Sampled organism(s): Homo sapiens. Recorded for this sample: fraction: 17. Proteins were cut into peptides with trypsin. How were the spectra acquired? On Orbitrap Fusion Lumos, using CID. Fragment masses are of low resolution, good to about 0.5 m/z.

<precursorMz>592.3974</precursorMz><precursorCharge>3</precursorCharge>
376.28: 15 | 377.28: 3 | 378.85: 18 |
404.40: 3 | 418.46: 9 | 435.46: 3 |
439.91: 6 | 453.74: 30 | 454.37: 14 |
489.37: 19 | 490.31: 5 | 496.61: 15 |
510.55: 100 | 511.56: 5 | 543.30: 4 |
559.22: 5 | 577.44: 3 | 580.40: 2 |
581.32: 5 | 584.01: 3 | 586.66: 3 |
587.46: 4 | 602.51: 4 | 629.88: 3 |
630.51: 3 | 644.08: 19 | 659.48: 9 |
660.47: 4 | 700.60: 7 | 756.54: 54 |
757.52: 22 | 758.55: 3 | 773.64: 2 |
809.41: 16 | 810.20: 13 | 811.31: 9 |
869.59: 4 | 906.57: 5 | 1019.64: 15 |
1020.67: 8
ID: [TMT6plex]-K[TMT6plex]TFALPGIIK[TMT6plex]
Assignment confidence: firm
Chemical formula: C77[13C]12H150N15[15N]3O18; Calculated monoisotopic mass: 1774.1689 Da; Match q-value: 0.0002; Source protein: F-BAR domain only protein 2 (FCHO2, Q0JRZ9); Organism: Homo sapiens; Measured neutral mass: 1774.170 Da; Order not shown by the fragments: T2-F3
Marked peaks: 376.28 [y1], 377.28 [y1 isotope], 378.85 [y5^2], 418.46 [b3^2], 435.46 [y6^2], 453.74 [b4^2], 489.37 [y2], 490.31 [y2 isotope], 510.55 [b5^2], 587.46 [b1], 602.51 [y3], 644.08 [b8^2], 659.48 [y4], 700.60 [b9^2], 756.54 [y5], 757.52 [y5 isotope], 869.59 [y6], 906.57 [b4], 1019.64 [b5], 1020.67 [b5 isotope]